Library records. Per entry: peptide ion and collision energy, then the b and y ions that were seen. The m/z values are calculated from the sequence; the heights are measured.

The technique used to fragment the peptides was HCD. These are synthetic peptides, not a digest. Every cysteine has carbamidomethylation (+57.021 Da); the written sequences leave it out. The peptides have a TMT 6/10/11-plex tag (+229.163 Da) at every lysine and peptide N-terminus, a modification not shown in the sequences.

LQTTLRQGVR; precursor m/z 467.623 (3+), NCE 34
(175.12 999) (y1+)
(274.19 60) (y2+)
(331.21 240) (y3+)
(343.25 210) (b1+)
(364.73 90) (y6++)
(415.25 60) (y7++)
(459.27 519) (y4+)
(465.78 90) (y8++)
(471.31 410) (b2+)
(471.80 260) (b6++)
(529.81 210) (y9++)
(535.83 80) (b7++)
(564.34 589) (b8++)
(572.36 290) (b3+)
(613.87 779) (b9++)
(615.37 60) (y5+)
(673.41 280) (b4+)
(786.49 100) (b5+)

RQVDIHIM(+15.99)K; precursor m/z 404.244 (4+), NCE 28
(193.64 30) (b1++)
(257.67 20) (b2++)
(262.16 30) (y2++)
(318.70 180) (y3++)
(326.86 200) (b6+++)
(364.56 50) (b7+++)
(364.72 999) (b4++)
(376.28 220) (y1+)
(386.27 10) (b1+)
(387.23 90) (y4++)
(413.57 50) (b8+++)
(421.26 240) (b5++)
(443.77 250) (y5++)
(489.79 869) (b6++)
(501.29 50) (y6++)
(523.31 180) (y2+)
(546.33 20) (b7++)
(550.82 10) (y7++)
(636.40 40) (y3+)
(728.43 20) (b4+)
(841.51 40) (b5+)

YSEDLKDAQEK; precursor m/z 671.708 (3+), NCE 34
(376.28 278) (y1+)
(393.23 204) (b1+)
(480.27 55) (b2+)
(505.32 111) (y2+)
(588.85 74) (y6++)
(597.84 148) (b6++)
(609.31 74) (b3+)
(633.38 92) (y3+)
(645.40 999) (y7++)
(655.36 943) (b7++)
(690.87 111) (b8++)
(702.91 111) (y8++)
(704.41 426) (y4+)
(724.34 481) (b4+)
(754.90 74) (b9++)
(767.43 37) (y9++)
(810.95 185) (y10++)
(819.44 166) (y5+)
(837.42 37) (b5+)

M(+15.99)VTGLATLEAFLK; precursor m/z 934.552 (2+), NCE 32
(376.28 999) (y1+)
(377.21 490) (b1+)
(476.27 360) (b2+)
(489.36 519) (y2+)
(577.32 240) (b3+)
(634.34 130) (b4+)
(636.43 430) (y3+)
(707.47 539) (y4+)
(747.43 250) (b5+)
(818.46 220) (b6+)
(836.51 360) (y5+)
(919.51 140) (b7+)
(949.59 240) (y6+)
(1032.60 90) (b8+)
(1050.64 330) (y7+)
(1121.68 330) (y8+)
(1161.64 100) (b9+)
(1232.68 80) (b10+)
(1234.76 70) (y9+)
(1291.78 210) (y10+)
(1379.74 60) (b11+)
(1392.83 170) (y11+)
(1491.90 100) (y12+)

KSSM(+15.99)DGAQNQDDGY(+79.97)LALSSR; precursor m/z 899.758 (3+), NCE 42
(175.12 729) (y1+)
(262.15 410) (y2+)
(294.22 130) (b1++)
(337.73 130) (b2++)
(349.18 949) (y3+)
(381.25 390) (b3++)
(454.77 40) (b4++)
(462.27 529) (y4+)
(512.28 420) (b5++)
(533.30 679) (y5+)
(540.79 220) (b6++)
(576.31 190) (b7++)
(587.43 280) (b1+)
(640.34 140) (b8++)
(646.39 420) (y6+)
(674.46 80) (b2+)
(697.36 80) (b9++)
(761.49 120) (b3+)
(889.42 90) (y7+)
(946.44 999) (y8+)
(1023.55 40) (b5+)
(1026.44 120) (b14++)
(1061.47 440) (y9+)
(1176.49 220) (y10+)
(1304.55 50) (y11+)
(1418.59 100) (y12+)
(1674.71 40) (y15+)